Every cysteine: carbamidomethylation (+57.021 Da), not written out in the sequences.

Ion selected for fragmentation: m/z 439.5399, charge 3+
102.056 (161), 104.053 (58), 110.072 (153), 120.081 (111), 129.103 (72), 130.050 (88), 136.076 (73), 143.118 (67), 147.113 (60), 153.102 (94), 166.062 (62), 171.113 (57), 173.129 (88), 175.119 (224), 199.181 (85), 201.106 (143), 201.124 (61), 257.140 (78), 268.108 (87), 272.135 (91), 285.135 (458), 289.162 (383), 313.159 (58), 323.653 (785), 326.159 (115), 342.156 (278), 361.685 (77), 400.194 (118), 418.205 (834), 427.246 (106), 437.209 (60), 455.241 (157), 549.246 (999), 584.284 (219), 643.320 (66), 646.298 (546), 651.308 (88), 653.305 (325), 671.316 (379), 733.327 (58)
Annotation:
102.056: Imm-E
104.053: Imm-M
110.072: Imm-H
120.081: Imm-F
143.118: internal GL-CO
171.113: internal GL
175.119: y1
257.140: a2
272.135: y2-NH3
285.135: b2
289.162: y2
323.653: y5²⁺
342.156: b3
400.194: y3-H2O
418.205: y3
427.246: a4
437.209: internal HGLE
455.241: b4
549.246: y4
584.284: b5
643.320: a6
646.298: y5
653.305: b6-H2O
671.316: b6
733.327: y6
Proposed peptide: FHGLESPMENR (near certain)
PTMs: none
Molecular formula: C56H85N17O18S
Monoisotopic mass: 1315.5979 Da
Precursor mass error: -0.0 ppm
Explained intensity: 84%
Bonds covered: 9 of 10
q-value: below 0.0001
Precursor neutral mass: 1315.598 Da
Order taken from the database: F1-H2

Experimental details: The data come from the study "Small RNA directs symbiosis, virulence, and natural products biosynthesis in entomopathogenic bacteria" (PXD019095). Sample source (organism): Photorhabdus laumondii. Protein cleavage by trypsin. The spectra were recorded on Q Exactive.